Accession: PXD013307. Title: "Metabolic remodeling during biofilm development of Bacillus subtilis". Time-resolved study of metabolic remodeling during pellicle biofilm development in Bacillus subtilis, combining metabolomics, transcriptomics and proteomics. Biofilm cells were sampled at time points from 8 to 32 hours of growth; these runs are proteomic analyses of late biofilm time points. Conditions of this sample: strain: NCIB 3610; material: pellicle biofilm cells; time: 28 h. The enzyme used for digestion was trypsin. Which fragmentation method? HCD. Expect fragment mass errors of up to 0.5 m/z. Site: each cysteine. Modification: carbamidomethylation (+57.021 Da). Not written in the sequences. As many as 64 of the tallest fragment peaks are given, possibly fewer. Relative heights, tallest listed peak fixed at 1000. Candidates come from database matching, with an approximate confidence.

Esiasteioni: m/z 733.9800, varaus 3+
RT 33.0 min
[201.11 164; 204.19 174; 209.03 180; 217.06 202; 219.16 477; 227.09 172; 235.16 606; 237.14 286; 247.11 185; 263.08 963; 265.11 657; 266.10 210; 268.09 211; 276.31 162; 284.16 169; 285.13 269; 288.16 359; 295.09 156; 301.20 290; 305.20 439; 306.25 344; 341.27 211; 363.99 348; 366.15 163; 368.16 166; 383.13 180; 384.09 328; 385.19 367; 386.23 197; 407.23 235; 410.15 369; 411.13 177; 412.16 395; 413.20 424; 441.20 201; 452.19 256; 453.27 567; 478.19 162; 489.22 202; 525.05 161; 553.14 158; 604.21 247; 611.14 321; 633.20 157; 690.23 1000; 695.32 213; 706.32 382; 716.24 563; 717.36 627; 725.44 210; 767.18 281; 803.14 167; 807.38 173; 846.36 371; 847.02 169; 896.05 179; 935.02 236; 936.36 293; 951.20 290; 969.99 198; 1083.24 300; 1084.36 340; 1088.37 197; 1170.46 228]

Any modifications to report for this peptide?
No, nothing to report.

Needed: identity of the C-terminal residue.
Lysine, symbol K.

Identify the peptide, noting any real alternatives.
{"FDFVTSDHYHAICENCGK": "confident, 99%"}

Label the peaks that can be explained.
mz,ion
204.19,y2
235.16,a2
263.08,b2
363.99,y3
384.09,y6^2
410.15,b3
478.19,y4
717.36,b12^2
767.18,y6
846.36,y14^2
896.05,y15^2
951.20,y8
1088.37,y9

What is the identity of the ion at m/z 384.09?
m/z 384.09 = y6^2; the last 6 residues (CENCGK), charge 2+.